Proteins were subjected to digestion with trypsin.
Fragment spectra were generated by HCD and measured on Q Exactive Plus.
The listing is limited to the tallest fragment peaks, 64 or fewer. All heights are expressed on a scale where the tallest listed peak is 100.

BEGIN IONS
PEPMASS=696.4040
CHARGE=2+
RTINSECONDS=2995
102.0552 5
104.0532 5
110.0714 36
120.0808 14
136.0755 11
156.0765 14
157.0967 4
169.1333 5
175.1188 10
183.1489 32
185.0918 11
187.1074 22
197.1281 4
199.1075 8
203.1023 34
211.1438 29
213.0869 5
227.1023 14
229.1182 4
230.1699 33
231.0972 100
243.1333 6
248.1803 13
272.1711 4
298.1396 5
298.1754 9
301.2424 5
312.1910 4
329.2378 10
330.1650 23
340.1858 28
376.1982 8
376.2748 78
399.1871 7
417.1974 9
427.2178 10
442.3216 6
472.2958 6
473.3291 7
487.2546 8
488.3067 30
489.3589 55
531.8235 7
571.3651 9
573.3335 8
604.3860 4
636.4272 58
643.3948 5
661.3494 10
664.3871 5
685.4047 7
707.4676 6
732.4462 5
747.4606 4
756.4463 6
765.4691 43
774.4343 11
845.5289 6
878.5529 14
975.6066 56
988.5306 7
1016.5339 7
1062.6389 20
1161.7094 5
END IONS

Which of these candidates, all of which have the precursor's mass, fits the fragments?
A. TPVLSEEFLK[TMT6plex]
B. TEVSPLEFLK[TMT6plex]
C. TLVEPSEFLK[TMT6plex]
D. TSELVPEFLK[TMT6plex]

B fits best. In terms of matched b and y ions, the counts are 7 for A, 14 for B, 5 for C and 5 for D.

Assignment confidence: 99%
Fragment annotation: immonium E (102.0552); immonium F (120.0808); int SP-CO (157.0967); int PL-CO (183.1489); int SP (185.0918); int VS (187.1074); a2+ (203.1023); int PL (211.1438); b2-H2O+ (213.0869); int EV (229.1182); tag ion (230.1699); b2+ (231.0972); int LE (243.1333); int SPL (298.1754); b3+ (330.1650); int PLE (340.1858); y1+ (376.2748); b4-H2O+ (399.1871); b4+ (417.1974); int SPLE (427.2178); int PLEF (487.2546); y6++ (488.3067); y2+ (489.3589); y7++ (531.8235); y3+ (636.4272); y4-H2O+ (747.4606); y4+ (765.4691); y5+ (878.5529); y6+ (975.6066); a9+ (988.5306); b9+ (1016.5339); y7+ (1062.6389); y8+ (1161.7094)